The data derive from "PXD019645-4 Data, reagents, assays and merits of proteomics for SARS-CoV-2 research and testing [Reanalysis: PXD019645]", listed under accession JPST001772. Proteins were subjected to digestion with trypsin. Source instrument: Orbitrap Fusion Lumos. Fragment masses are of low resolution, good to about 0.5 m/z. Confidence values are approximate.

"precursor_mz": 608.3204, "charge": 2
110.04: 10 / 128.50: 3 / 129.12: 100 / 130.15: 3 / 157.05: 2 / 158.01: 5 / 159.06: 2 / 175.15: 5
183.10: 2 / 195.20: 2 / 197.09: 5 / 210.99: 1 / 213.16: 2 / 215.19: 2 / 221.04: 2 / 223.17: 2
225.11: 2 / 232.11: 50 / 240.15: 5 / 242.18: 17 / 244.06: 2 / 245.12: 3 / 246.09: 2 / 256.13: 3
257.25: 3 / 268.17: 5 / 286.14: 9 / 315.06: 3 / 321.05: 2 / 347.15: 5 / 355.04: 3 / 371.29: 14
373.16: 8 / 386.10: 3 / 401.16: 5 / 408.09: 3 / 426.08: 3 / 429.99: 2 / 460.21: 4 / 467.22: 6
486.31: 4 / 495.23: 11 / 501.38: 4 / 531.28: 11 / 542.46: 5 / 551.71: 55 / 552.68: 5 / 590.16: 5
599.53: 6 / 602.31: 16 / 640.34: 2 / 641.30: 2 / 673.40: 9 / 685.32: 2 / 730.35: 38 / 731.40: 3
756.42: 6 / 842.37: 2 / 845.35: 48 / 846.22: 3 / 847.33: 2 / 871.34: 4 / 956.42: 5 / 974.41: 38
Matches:
1) GAITSLAASPDGR (very high)
Formula: C50H86N16O19 | Calculated monoisotopic mass: 1214.6255 Da | Backbone bonds with an ion: 8 of 12 | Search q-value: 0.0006 | Neutral mass: 1214.626 Da
Ions assigned: 129.12 = b2, 157.05 = y1-H2O, 175.15 = y1, 232.11 = y2, 242.18 = b3, 347.15 = y3, 531.28 = y5, 599.53 = precursor-H2O^2+, 602.31 = y6, 673.40 = y7, 974.41 = y10